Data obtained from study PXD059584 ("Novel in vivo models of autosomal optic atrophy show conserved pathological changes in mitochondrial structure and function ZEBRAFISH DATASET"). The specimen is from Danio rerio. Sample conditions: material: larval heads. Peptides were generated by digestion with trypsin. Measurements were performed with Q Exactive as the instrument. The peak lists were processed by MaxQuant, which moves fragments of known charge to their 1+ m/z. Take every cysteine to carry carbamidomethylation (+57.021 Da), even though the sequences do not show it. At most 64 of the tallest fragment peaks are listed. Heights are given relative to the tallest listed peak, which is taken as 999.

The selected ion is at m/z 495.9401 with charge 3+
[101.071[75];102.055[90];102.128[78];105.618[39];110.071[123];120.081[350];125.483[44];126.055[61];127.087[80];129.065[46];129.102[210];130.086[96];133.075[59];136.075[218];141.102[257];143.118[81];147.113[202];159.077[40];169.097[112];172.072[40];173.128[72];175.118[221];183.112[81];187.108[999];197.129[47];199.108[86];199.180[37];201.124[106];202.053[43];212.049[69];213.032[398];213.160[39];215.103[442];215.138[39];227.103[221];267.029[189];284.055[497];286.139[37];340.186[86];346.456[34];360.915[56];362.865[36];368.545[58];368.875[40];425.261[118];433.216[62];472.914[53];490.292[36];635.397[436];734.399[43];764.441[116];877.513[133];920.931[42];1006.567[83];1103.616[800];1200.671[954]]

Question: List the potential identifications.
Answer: DVAPPEIEPLHLR
Match probability: 99%
Also possible: nothing close

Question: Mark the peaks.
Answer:
102.055 imm(E)
110.071 imm(H)
141.102 int(AP-CO)
169.097 int(AP)
175.118 y1
187.108 a2
199.108 int(PE-CO)
215.103 b2
227.103 int(PE)
286.139 b3
340.186 int(PEI)
425.261 y3
635.397 y5
764.441 y6
1006.567 y8
1103.616 y9
1200.671 y10